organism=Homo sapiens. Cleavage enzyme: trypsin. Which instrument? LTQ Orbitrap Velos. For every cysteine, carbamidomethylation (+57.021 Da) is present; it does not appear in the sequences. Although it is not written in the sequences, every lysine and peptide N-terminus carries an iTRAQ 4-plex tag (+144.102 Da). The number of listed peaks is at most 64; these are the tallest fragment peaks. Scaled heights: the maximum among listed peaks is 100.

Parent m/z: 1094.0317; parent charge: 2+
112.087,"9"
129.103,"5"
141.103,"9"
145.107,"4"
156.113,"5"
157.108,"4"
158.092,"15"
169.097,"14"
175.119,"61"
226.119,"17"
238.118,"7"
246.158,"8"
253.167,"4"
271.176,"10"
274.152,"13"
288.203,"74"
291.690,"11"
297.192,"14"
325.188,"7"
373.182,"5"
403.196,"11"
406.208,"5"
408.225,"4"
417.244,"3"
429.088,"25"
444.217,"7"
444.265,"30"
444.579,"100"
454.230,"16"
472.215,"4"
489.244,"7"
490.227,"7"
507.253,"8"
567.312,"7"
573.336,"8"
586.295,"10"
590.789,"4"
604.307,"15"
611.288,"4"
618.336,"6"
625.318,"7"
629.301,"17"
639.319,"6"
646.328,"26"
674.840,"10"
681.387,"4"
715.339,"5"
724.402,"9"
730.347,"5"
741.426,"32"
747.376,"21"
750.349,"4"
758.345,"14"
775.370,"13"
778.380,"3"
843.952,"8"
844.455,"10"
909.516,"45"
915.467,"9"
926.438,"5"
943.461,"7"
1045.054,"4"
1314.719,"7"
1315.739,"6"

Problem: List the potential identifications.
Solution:
#1 EESREPAPAS[+79.9663]PAPAGVEIR, very strong

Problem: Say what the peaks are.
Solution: 175.119: y1; 288.203: y2; 417.244: y3; 573.336: y5; 741.426: y7; 909.516: y9; 274.152: b1; 403.196: b2; 490.227: b3; 646.328: b4; 775.370: b5; 943.461: b7; 157.108: y1-H2O; 158.092: y1-NH3; 271.176: y2-NH3; 724.402: y7-NH3; 1314.719: y14-H3PO4; 843.952: y17-H3PO4(2+); 472.215: b3-H2O; 629.301: b4-NH3; 758.345: b5-NH3; 926.438: b7-NH3; 590.789: b10-H3PO4(2+); 639.319: b11-H3PO4(2+); 674.840: b12-H3PO4(2+); 246.158: a1; 618.336: a4; 747.376: a5; 915.467: a7; 141.103: int. PA-CO; 169.097: int. PA; 226.119: int. PAG; 325.188: int. PAGV; 373.182: int. ESR; 454.230: int. PAGVE; 567.312: int. PAGVEI; 112.087: Imm-R-NH3; 145.107: tag ion; 844.455: y17-H3PO4(2+) isotope; 1315.739: y14-H3PO4 isotope

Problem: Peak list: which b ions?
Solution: b1, b2, b3, b4, b5 and b7.

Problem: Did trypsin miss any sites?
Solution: It contains 1, located after R4.